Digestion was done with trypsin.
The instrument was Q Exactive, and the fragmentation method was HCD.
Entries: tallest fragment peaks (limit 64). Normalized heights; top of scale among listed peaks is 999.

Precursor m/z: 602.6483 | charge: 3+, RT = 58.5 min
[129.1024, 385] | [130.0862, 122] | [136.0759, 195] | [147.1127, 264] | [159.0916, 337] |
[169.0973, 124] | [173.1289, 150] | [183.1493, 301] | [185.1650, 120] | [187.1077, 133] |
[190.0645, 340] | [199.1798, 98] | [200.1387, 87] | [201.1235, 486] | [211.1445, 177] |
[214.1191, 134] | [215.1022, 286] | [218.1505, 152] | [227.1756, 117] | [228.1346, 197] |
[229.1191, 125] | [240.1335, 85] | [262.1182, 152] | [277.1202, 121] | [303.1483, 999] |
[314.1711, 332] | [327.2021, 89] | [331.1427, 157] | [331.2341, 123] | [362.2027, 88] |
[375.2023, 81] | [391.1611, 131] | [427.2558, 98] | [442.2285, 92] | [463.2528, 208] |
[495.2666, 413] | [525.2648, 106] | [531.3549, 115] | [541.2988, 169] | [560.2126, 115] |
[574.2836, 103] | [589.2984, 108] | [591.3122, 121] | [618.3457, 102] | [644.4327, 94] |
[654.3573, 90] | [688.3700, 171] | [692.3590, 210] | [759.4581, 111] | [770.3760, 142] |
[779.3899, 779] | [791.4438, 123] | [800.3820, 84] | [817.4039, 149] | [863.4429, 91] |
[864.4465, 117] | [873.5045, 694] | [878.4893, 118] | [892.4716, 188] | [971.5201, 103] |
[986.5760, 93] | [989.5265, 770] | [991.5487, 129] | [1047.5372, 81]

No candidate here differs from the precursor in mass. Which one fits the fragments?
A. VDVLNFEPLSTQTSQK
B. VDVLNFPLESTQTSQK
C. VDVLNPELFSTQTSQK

Best fit: A

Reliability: near certain, 99%
Peak annotations: 129.1024 = y1-H2O, 130.0862 = y1-NH3, 147.1127 = y1, 187.1077 = a2, 215.1022 = b2, 314.1711 = b3, 327.2021 = VLN internal, 362.2027 = y3, 375.2023 = LNF internal, 391.1611 = NFE internal, 427.2558 = b4, 442.2285 = DVLN internal, 463.2528 = y4, 495.2666 = y9^2, 541.2988 = b5, 574.2836 = y5-NH3, 591.3122 = y5, 688.3700 = b6, 692.3590 = y6, 779.3899 = y7, 800.3820 = b7-NH3, 817.4039 = b7, 892.4716 = y8, 971.5201 = y9-H2O, 989.5265 = y9